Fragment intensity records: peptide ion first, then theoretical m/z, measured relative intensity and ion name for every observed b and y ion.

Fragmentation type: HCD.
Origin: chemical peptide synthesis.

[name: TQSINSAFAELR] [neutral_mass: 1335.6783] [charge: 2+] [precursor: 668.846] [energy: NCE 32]
|m/z|Relative intensity|Annotation|
|-----|-----|-----|
|175.119|9|y1|
|230.114|71|b2|
|288.203|21|y2|
|317.146|26|b3|
|417.246|5|y3|
|430.230|1|b4|
|454.235|1|y8(2+)|
|488.283|12|y4|
|544.273|1|b5|
|618.323|1|y11(2+)|
|631.305|1|b6|
|635.351|22|y5|
|706.388|21|y6|
|793.420|30|y7|
|907.463|76|y8|
|1020.547|27|y9|
|1107.579|100|y10|
|1235.638|1|y11|

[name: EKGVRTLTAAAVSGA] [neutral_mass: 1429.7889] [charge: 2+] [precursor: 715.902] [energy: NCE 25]
|m/z|Relative intensity|Annotation|
|-----|-----|-----|
|147.076|5|y2|
|234.108|23|y3|
|258.145|7|b2|
|333.177|11|y4|
|404.214|10|y5|
|514.298|11|b10(2+)|
|549.817|84|b11(2+)|
|599.351|100|b12(2+)|
|642.867|38|b13(2+)|
|671.378|41|b14(2+)|
|671.383|41|b6|
|956.552|17|b9|
|1027.589|11|b10|
|1098.627|21|b11|
|1197.695|28|b12|

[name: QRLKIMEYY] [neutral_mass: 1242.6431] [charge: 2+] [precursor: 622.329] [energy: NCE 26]
|m/z|Relative intensity|Annotation|
|-----|-----|-----|
|182.081|17|y1|
|285.167|6|b2|
|320.219|1|b5(2+)|
|345.145|50|y2|
|385.739|3|b6(2+)|
|398.251|5|b3|
|450.260|20|b7(2+)|
|474.187|5|y3|
|526.346|15|b4|
|531.792|100|b8(2+)|
|605.228|6|y4|
|639.430|27|b5|
|718.312|2|y5|
|770.471|29|b6|
|846.407|2|y6|
|899.513|52|b7|
|959.491|3|y7|
|1062.576|7|b8|

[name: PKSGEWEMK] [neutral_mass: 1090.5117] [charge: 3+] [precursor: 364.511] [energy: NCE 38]
|m/z|Relative intensity|Annotation|
|-----|-----|-----|
|147.113|100|y1|
|157.097|3|b3(2+)|
|185.608|1|b4(2+)|
|226.155|33|b2|
|250.129|1|b5(2+)|
|278.153|70|y2|
|313.187|7|b3|
|343.169|4|b6(2+)|
|370.208|3|b4|
|407.196|13|y3|
|499.251|6|b5|
|593.275|8|y4|
|685.330|2|b6|
|866.371|1|y7|

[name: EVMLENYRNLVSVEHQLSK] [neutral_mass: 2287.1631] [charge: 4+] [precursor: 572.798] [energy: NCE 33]
|m/z|Relative intensity|Annotation|
|-----|-----|-----|
|147.113|17|y1|
|229.118|24|b2|
|234.145|18|y2|
|306.677|10|y5(2+)|
|347.229|9|y3|
|360.159|2|b3|
|371.198|4|y6(2+)|
|420.732|6|y7(2+)|
|464.248|24|y8(2+)|
|470.600|2|y12(3+)|
|475.287|16|y4|
|513.783|7|y9(2+)|
|518.250|5|b8(2+)|
|524.955|2|y13(3+)|
|562.969|9|y14(3+)|
|605.983|28|y15(3+)|
|612.346|37|y5|
|643.678|22|y16(3+)|
|681.348|2|b11(2+)|
|687.358|8|y17(3+)|
|705.397|2|y12(2+)|
|741.389|35|y6|
|786.928|8|y13(2+)|
|840.457|17|y7|
|843.950|23|y14(2+)|
|908.471|41|y15(2+)|
|927.489|100|y8|
|965.013|13|y16(2+)|
|1026.558|14|y9|
|1035.493|4|b8|
|1448.720|2|b12|

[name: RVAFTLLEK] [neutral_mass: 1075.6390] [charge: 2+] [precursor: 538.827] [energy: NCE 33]
|m/z|Relative intensity|Annotation|
|-----|-----|-----|
|147.113|54|y1|
|276.155|41|y2|
|288.169|2|b5(2+)|
|327.214|1|b3|
|344.711|3|b6(2+)|
|389.239|31|y3|
|474.282|6|b4|
|502.324|4|y4|
|575.330|33|b5|
|603.371|2|y5|
|688.414|100|b6|
|801.498|75|b7|
|821.477|3|y7|
|920.545|2|y8|
|930.541|54|b8|

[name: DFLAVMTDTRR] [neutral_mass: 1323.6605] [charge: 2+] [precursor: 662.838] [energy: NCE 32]
|m/z|Relative intensity|Annotation|
|-----|-----|-----|
|175.119|31|y1|
|263.103|53|b2|
|331.220|2|y2|
|376.187|50|b3|
|390.195|7|y6(2+)|
|432.268|35|y3|
|439.729|9|y7(2+)|
|447.224|43|b4|
|475.248|16|y8(2+)|
|531.790|21|y9(2+)|
|546.292|12|b5|
|547.295|7|y4|
|605.324|100|y10(2+)|
|648.342|10|y5|
|677.333|3|b6|
|779.383|19|y6|
|878.451|14|y7|
|949.488|12|y8|
|1062.572|2|y9|
|1150.556|10|b10|

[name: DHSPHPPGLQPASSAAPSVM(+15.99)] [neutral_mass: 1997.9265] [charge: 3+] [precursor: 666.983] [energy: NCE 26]
|m/z|Relative intensity|Annotation|
|-----|-----|-----|
|166.053|64|y1|
|253.093|10|b2|
|265.122|21|y2|
|340.125|4|b3|
|352.154|3|y3|
|449.206|65|y4|
|520.244|5|y5|
|533.757|8|b10(2+)|
|574.237|5|b5|
|617.802|5|b12(2+)|
|704.834|6|b14(2+)|
|740.352|30|b15(2+)|
|765.345|4|y8|
|775.871|100|b16(2+)|
|824.397|4|b17(2+)|
|867.913|10|b18(2+)|
|917.448|13|b19(2+)|
|1066.506|7|b10|